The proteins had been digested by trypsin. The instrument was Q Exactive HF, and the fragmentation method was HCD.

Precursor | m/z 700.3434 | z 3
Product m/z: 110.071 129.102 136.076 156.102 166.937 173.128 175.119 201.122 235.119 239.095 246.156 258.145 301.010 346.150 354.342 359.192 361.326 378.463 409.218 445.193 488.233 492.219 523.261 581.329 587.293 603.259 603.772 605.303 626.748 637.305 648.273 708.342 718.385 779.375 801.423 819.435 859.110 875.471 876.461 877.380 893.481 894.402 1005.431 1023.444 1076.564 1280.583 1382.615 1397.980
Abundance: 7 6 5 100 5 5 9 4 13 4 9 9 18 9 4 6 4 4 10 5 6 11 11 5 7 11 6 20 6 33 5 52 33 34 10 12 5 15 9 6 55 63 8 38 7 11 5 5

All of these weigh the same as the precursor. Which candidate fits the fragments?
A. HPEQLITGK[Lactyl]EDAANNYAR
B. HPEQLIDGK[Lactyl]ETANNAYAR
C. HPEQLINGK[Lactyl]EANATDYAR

A.

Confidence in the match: 90%
Marked peaks: H immonium 110.07, Y immonium 136.08, y1 175.12, b2 235.12, y2 246.16, internal GK[Lactyl] 258.15, b3-H2O 346.15, internal TGK[Lactyl] 359.19, y3 409.22, internal K[Lactyl]ED 445.19, internal TGK[Lactyl]E 488.23, b4 492.22, y4 523.26, internal PEQLI 581.33, b5-H2O 587.29, y10-NH3++ 603.77, b5 605.30, y5 637.31, y6 708.34, b6 718.39, y7 779.38, b7-H2O 801.42, b7 819.44, b8 876.46, y8-NH3 877.38, y8 894.40, y9-H2O 1005.43, y9 1023.44, b9 1076.56, y11 1280.58